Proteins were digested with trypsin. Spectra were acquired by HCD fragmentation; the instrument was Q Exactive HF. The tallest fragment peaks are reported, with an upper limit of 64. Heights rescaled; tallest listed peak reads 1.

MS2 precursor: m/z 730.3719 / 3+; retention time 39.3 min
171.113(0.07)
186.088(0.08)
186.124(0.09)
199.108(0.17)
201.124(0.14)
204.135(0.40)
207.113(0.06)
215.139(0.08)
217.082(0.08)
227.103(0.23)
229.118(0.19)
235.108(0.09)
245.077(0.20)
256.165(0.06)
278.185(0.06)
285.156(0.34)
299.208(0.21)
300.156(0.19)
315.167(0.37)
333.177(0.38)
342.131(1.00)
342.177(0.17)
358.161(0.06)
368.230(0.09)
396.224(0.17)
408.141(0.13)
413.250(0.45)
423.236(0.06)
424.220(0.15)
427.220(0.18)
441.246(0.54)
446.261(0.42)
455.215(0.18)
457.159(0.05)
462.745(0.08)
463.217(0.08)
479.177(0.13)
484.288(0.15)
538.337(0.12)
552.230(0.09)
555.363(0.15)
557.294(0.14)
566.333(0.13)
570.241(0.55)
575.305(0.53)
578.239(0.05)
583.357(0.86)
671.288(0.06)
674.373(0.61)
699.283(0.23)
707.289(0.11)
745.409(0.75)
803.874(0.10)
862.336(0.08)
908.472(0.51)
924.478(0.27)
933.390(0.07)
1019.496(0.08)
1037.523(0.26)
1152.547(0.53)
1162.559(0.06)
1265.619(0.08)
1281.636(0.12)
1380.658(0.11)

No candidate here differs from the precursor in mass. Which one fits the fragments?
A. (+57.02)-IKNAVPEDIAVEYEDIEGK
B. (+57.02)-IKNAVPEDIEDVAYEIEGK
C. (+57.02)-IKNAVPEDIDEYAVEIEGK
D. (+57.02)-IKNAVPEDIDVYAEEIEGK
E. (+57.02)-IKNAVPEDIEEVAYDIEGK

Answer: C

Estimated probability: 0.85
Peak annotations: internal PED 342.131, b5 583.357, y7 745.409, y6 674.373, internal PEDID 570.241, y5 575.305, y10 1152.547, y8 908.472, b3 413.250, y4 446.261, y2 204.135, y3 333.177, y3-H2O 315.167, internal NAV 285.156, b8 924.478, y9 1037.523, internal PE 227.103, internal PEDIDE 699.283, b2 299.208, internal ED 245.077, internal DI 229.118, internal AVE 300.156, internal PEDI 455.215, b3-NH3 396.224, internal PE-CO 199.108, b4 484.288, a5 555.363, y5-H2O 557.294, internal DI-CO 201.124, b5-NH3 566.333, internal DEY 408.141, internal DEYA 479.177, b11 1281.636, y12 1380.658, y14^2+ 803.874, internal YA 235.108, y2-H2O 186.124, internal ED-CO 217.082, y9-H2O 1019.496, internal EYAV 463.217, b8^2+ 462.745, y11 1265.619, internal NA 186.088, b1 171.113, internal YA-CO 207.113, internal EDI 358.161